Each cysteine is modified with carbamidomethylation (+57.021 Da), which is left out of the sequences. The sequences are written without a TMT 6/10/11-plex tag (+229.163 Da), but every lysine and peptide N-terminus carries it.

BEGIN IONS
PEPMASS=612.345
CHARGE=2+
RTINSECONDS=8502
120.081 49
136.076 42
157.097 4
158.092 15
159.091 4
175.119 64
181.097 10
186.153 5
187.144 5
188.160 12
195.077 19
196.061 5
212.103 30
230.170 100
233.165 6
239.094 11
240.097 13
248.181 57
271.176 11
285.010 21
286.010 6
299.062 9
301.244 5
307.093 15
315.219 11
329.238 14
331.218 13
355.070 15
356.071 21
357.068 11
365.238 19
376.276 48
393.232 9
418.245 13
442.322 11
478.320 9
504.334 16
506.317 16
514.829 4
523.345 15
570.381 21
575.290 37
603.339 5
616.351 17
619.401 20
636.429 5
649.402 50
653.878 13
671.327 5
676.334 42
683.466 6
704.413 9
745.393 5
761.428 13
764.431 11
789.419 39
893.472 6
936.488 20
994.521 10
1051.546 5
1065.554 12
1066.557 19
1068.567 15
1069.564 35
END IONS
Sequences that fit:
  TEDTIFLR, probability 99%
Modified residues: only the fixed ones | Explained intensity: 41% | Bonds covered: 7 of 7 | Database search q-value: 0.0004 | Precursor neutral mass: 1222.675 Da | Order not fixed by the main ion series: none
Assignments:
120.081	imm. F
158.092	y1-17
175.119	y1
230.170	tag ion
271.176	y2-17
331.218	b1
418.245	y3-17
575.290	b3
603.339	precursor-18^2
649.402	y5
676.334	b4
761.428	a5
764.431	y6
789.419	b5
893.472	y7
936.488	b6

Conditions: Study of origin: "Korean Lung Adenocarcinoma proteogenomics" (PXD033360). Source organism: Homo sapiens. Sample conditions: material: lung tissue; clinical group: never-smoker lung adenocarcinoma without EGFR or ALK alteration; extract: tryptic peptides, high-pH reversed-phase fraction, global proteome; fraction: 8. The protease used was trypsin. Mass spectrometer Q Exactive, fragmentation HCD.